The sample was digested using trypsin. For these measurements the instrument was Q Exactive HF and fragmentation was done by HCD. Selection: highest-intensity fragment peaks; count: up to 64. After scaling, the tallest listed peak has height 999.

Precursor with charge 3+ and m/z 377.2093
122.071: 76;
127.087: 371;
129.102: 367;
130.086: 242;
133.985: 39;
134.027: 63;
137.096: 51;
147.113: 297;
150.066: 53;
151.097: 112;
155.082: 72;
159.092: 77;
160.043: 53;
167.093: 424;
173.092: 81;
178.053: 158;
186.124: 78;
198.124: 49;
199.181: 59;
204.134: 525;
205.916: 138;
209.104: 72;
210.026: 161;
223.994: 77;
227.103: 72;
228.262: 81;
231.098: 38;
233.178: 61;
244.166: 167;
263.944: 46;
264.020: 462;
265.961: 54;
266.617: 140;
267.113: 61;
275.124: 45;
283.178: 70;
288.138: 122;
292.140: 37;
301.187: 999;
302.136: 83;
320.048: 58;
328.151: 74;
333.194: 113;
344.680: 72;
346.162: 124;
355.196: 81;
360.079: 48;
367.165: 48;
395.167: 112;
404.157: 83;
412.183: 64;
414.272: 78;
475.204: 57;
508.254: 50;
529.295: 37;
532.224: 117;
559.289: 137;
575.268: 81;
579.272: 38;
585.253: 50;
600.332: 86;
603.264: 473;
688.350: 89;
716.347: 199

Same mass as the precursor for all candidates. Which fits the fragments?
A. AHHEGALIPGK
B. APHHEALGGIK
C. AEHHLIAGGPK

(A)
Match counts for b and y ions: 13 for A, 2 for B and 5 for C.

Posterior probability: 99%
Assignments:
m/z 127.087: int PG-CO
m/z 129.102: y1-H2O
m/z 130.086: y1-NH3
m/z 147.113: y1
m/z 151.097: y3^2
m/z 155.082: int PG
m/z 186.124: y2-H2O
m/z 204.134: y2
m/z 209.104: b2
m/z 266.617: b5^2
m/z 275.124: int HH
m/z 283.178: y3-H2O
m/z 301.187: y3
m/z 302.136: b6^2
m/z 328.151: b3-H2O
m/z 346.162: b3
m/z 395.167: int HEGA
m/z 414.272: y4
m/z 475.204: b4
m/z 532.224: b5
m/z 575.268: a6
m/z 585.253: b6-H2O
m/z 603.264: b6
m/z 688.350: a7
m/z 716.347: b7